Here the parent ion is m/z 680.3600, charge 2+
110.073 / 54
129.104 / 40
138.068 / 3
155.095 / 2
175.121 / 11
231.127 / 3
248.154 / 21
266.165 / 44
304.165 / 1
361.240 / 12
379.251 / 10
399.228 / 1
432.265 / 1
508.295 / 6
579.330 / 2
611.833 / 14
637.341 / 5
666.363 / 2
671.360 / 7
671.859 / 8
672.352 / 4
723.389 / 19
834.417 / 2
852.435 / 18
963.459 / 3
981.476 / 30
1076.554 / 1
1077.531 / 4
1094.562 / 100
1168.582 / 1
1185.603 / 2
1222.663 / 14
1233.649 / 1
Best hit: HKLEEGSFKER (prob. 99%)
Mods: none
Formula: C59H94N18O19
Matched intensity: 88%
Bond coverage: 10 of 10
Protein: Transcription elongation factor A protein-like 1 (TCEAL1, Q15170)
Protein positions: 95-105
Taxon: Homo sapiens
Precursor neutral mass: 1358.705 Da
Marked peaks:
  1094.562 y9
  110.073 imm(H)
  266.165 b2
  981.476 y8
  248.154 b2-H2O
  723.389 y6
  852.435 y7
  1222.663 y10
  611.833 y10^2
  361.240 b3-H2O
  175.121 y1
  379.251 b3
  671.859 precursor-H2O^2 13C
  671.360 precursor-H2O^2
  508.295 b4
  637.341 b5
  1077.531 y9-NH3
  963.459 y8-H2O
  666.363 y5
  579.330 y4
  1185.603 b10
  834.417 y7-H2O
  432.265 y3
  304.165 y2
  1076.554 y9-H2O
  1168.582 b10-NH3

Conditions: Source organism: Homo sapiens. The proteins were cleaved with trypsin. Fragmentation by HCD.